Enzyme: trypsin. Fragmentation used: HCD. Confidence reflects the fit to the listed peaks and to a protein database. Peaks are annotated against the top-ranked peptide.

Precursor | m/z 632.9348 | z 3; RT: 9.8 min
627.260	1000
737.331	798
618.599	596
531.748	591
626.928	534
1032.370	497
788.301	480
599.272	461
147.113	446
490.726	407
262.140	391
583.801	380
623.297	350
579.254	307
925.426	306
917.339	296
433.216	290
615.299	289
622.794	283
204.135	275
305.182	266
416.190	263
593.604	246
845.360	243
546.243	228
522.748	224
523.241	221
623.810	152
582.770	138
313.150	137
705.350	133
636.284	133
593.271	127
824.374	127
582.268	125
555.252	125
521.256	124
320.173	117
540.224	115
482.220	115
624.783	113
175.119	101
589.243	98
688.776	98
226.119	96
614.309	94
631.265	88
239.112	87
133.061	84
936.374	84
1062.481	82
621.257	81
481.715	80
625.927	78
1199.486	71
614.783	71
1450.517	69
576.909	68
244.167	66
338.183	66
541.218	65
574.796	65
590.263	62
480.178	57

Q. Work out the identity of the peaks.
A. y1 at 147.11 | y2 at 204.14 | y3 at 305.18 | b3 at 416.19 | y8²⁺ at 433.22 | y9-NH3²⁺ at 482.22 | y9²⁺ at 490.73 | y5 at 521.26 | y10-H2O²⁺ at 546.24 | y10²⁺ at 555.25 | precursor-H2O³⁺ at 626.93 | precursor-NH3³⁺ at 627.26 | b10²⁺ at 631.27 | y6 at 636.28 | b11²⁺ at 688.78 | y7 at 737.33 | b6 at 788.30 | b7 at 917.34 | b8 at 1032.37

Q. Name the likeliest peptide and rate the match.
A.
1. (+43.01)-SERPC(+57.02)DEDKTDSETGK (99%)

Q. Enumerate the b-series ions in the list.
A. b3, b6, b7, b8, b10 and b11.

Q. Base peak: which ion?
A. m/z 627.260 = precursor-NH3³⁺; the whole peptide after loss of ammonia.

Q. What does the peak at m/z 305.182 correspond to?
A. m/z 305.182 is identified as y3, representing the last 3 residues (TGK), charge 1+.

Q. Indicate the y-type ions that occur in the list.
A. y1, y2, y3, y5, y6, y7, y8, y9 and y10.